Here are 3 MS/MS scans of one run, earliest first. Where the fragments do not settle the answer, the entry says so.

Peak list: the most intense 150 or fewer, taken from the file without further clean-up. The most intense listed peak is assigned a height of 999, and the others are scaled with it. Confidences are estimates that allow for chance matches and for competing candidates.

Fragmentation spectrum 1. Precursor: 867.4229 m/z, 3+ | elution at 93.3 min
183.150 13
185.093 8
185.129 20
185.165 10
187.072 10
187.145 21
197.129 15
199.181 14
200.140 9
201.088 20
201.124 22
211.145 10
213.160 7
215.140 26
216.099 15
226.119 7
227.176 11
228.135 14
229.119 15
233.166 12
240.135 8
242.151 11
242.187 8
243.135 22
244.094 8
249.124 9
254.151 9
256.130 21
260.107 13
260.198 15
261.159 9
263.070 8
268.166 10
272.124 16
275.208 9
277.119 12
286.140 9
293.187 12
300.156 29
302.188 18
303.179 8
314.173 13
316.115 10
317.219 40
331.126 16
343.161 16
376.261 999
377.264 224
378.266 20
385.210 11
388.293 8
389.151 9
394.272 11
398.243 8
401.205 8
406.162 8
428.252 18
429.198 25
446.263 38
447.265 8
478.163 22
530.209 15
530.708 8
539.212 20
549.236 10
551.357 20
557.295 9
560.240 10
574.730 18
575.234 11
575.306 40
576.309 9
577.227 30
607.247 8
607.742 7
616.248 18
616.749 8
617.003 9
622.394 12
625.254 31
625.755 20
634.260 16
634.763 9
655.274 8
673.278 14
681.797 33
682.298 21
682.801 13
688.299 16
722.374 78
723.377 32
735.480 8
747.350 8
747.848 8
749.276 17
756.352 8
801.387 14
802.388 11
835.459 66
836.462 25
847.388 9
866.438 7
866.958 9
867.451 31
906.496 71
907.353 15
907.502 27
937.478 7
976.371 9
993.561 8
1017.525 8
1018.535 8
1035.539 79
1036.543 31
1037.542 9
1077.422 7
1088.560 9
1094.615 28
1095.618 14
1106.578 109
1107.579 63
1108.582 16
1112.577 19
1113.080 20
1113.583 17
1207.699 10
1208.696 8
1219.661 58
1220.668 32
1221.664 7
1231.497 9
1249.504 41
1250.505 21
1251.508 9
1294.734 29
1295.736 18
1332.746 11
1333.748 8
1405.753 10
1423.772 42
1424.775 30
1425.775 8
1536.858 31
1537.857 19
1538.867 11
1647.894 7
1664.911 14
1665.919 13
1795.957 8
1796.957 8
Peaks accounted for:
260.198	y2
317.219	y3
446.263	y4
575.306	y5
722.374	y6
835.459	y7
906.496	y8
1035.539	y9
1106.578	y10
1219.661	y11
1332.746	y12
216.099	b2
331.126	b3
478.163	b4
577.227	b5
749.276	b7
907.353	b9
242.187	y2-H2O
428.252	y4-H2O
557.295	y5-H2O
1017.525	y9-H2O
1088.560	y10-H2O
616.248	b6-H2O
976.371	b10-H2O
1077.422	b11-H2O
1249.504	b13-H2O
549.236	a5
272.124	int. VGD
300.156	int. EGI
314.173	int. LAE
316.115	int. EEG
385.210	int. LAEA
406.162	int. FEE
429.198	int. EEGI
447.265	y4 M+1
576.309	y5 M+1
723.377	y6 M+1
836.462	y7 M+1
907.502	y8 M+1
1018.535	y9-H2O M+1
1036.543	y9 M+1
1037.542	y9 M+2
1107.579	y10 M+1
1108.582	y10 M+2
1220.668	y11 M+1
1221.664	y11 M+2
1250.505	b13-H2O M+1
1251.508	b13-H2O M+2
1333.748	y12 M+1
Rank 1: TNDM[+15.9949]VGDGTSTATLLAEAIFEEGIK as its M+1 isotope - 0.50 or TNDM[+15.9949]VGDGTSTATLLAEAIFEEGLK as its M+1 isotope - 0.50
Leucine and isoleucine cannot be told apart here.

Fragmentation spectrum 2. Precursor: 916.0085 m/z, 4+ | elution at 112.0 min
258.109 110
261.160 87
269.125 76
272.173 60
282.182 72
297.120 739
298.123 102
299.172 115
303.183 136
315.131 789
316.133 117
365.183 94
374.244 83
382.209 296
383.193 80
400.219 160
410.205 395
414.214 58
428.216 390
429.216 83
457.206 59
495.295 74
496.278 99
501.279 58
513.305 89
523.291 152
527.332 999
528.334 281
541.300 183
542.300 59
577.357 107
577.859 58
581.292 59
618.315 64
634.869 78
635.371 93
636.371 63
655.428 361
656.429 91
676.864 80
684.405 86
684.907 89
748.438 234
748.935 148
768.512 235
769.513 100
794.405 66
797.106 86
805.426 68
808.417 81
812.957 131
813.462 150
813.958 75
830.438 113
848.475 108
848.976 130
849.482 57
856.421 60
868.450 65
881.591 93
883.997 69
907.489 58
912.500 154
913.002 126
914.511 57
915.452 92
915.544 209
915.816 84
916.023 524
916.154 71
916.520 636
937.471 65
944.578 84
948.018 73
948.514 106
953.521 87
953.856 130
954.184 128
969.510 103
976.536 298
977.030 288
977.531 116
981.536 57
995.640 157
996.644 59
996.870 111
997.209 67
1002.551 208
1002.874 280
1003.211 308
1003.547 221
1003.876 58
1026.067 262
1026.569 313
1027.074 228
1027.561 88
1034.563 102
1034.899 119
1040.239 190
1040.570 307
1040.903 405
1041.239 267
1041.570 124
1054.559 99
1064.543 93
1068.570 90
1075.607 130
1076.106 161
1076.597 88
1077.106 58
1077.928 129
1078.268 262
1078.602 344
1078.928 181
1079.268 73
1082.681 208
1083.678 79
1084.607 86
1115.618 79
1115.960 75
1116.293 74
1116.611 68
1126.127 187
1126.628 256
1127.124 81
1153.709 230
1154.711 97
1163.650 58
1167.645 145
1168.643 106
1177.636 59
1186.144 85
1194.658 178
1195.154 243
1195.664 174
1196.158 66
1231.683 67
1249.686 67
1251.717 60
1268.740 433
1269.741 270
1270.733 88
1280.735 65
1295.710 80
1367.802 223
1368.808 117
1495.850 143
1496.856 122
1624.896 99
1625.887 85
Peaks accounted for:
527.332	y5
655.428	y6
768.512	y7
881.591	y8
995.640	y9
1082.681	y10
1153.709	y11
577.357	y11²⁺
1268.740	y12
634.869	y12²⁺
1367.802	y13
684.405	y13²⁺
1495.850	y15
748.438	y15²⁺
1624.896	y16
812.957	y16²⁺
848.475	y17²⁺
883.997	y18²⁺
912.500	y19²⁺
948.018	y20²⁺
976.536	y21²⁺
1026.067	y22²⁺
1075.607	y23²⁺
1126.127	y24²⁺
1194.658	y25²⁺
953.521	y29³⁺
1002.551	y30³⁺
1040.239	y31³⁺
1077.928	y32³⁺
1115.618	y33³⁺
315.131	b3
428.216	b4
541.300	b5
1251.717	y12-NH3
1186.144	y25-NH3²⁺
297.120	b3-H2O
410.205	b4-H2O
523.291	b5-H2O
400.219	a4
513.305	a5
258.109	int. AEG
261.160	int. LF
282.182	int. PAL
299.172	int. GQI
374.244	int. ILF
298.123	b3-H2O M+1
316.133	b3 M+1
429.216	b4 M+1
528.334	y5 M+1
542.300	b5 M+1
577.859	y11²⁺ M+1
635.371	y12²⁺ M+1
656.429	y6 M+1
684.907	y13²⁺ M+1
748.935	y15²⁺ M+1
769.513	y7 M+1
813.462	y16²⁺ M+1
813.958	y16²⁺ M+2
848.976	y17²⁺ M+1
849.482	y17²⁺ M+2
913.002	y19²⁺ M+1
948.514	y20²⁺ M+1
953.856	y29³⁺ M+1
954.184	y29³⁺ M+2
977.030	y21²⁺ M+1
977.531	y21²⁺ M+2
996.644	y9 M+1
1026.569	y22²⁺ M+1
1027.074	y22²⁺ M+2
1040.570	y31³⁺ M+1
1040.903	y31³⁺ M+2
1041.239	y31³⁺ M+3
1076.106	y23²⁺ M+1
1078.268	y32³⁺ M+1
1078.602	y32³⁺ M+2
1078.928	y32³⁺ M+3
1083.678	y10 M+1
1115.960	y33³⁺ M+1
1116.293	y33³⁺ M+2
1126.628	y24²⁺ M+1
1127.124	y24²⁺ M+2
1154.711	y11 M+1
1195.154	y25²⁺ M+1
1195.664	y25²⁺ M+2
1196.158	y25²⁺ M+3
1269.741	y12 M+1
1368.808	y13 M+1
1496.856	y15 M+1
1625.887	y16 M+1
Rank 1: EGQIILFIDELHTVVGAGAAEGAVDASNLLKPALAR as its M+2 isotope - 0.99

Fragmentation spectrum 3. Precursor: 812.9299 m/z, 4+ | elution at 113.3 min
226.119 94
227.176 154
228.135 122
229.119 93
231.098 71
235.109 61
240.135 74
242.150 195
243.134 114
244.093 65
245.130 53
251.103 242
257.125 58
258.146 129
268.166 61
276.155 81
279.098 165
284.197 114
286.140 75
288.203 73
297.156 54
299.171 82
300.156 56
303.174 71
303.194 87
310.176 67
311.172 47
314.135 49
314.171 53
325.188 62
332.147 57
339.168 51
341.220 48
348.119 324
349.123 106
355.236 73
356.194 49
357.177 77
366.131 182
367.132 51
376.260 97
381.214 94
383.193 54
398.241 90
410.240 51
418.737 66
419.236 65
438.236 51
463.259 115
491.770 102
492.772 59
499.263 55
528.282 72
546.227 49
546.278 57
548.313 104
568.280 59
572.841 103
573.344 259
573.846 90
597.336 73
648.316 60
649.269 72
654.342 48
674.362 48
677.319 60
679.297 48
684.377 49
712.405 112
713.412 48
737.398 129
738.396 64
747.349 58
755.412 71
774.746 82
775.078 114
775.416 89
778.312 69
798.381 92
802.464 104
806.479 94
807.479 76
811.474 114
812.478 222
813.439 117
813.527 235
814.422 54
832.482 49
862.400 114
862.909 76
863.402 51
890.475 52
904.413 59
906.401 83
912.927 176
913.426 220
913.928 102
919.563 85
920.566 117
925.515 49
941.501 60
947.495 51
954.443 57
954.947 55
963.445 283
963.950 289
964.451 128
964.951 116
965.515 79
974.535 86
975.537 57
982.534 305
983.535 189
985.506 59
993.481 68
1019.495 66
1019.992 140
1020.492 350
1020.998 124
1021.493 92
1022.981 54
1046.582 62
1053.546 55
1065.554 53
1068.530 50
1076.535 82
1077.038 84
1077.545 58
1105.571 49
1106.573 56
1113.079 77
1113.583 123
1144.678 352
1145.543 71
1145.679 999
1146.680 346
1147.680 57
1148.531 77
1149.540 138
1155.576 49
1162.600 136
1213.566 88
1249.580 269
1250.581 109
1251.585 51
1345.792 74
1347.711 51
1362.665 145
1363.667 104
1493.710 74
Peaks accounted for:
276.155	y2
649.269	y5
778.312	y6
906.401	y7
1019.495	y8
1148.531	y9
1249.580	y10
1362.665	y11
1493.710	y12
747.349	y12²⁺
862.400	y14²⁺
912.927	y15²⁺
963.445	y16²⁺
1019.992	y17²⁺
1076.535	y18²⁺
284.197	b3
597.336	b6
755.412	b8
925.515	b10
982.534	b11
258.146	y2-H2O
904.413	y15-NH3²⁺
954.443	y16-H2O²⁺
737.398	b8-H2O
965.515	b11-NH3
228.135	int. VAG
242.150	int. AGL
257.125	int. NAA
314.135	int. TTE-H2O
332.147	int. TTE
341.220	int. VAGL
355.236	int. AGLL
356.194	int. LQN
738.396	b8-H2O M+1
862.909	y14²⁺ M+1
913.426	y15²⁺ M+1
913.928	y15²⁺ M+2
954.947	y16-H2O²⁺ M+1
963.950	y16²⁺ M+1
964.451	y16²⁺ M+2
964.951	y16²⁺ M+3
983.535	b11 M+1
1020.492	y17²⁺ M+1
1020.998	y17²⁺ M+2
1021.493	y17²⁺ M+3
1077.038	y18²⁺ M+1
1077.545	y18²⁺ M+2
1149.540	y9 M+1
1250.581	y10 M+1
1251.585	y10 M+2
1363.667	y11 M+1
Rank 1: VALQNAASVAGLLLTTETMITELKEDEEEK as its M+2 isotope - 0.99

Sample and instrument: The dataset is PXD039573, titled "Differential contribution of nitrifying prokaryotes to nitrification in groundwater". The study asks how complete ammonia oxidizers (comammox Nitrospira), ammonia-oxidizing bacteria and archaea contribute to nitrification in oligotrophic carbonate-rock groundwater with different ammonium and oxygen levels. Metaproteomics of filtered groundwater biomass from four wells (oxic and oxygen-deficient aquifers) was used to confirm in situ expression of nitrification proteins, alongside qPCR, amplicon, metagenomic and 15N-incubation data. Recorded for this sample: material: groundwater filter biomass (0.2 µm); setting: karstic carbonate rock aquifer groundwater; extract: phenol-chloroform protein extract, in-gel tryptic digest. Digestion protease: trypsin. How were the spectra acquired? On Q Exactive HF, using HCD.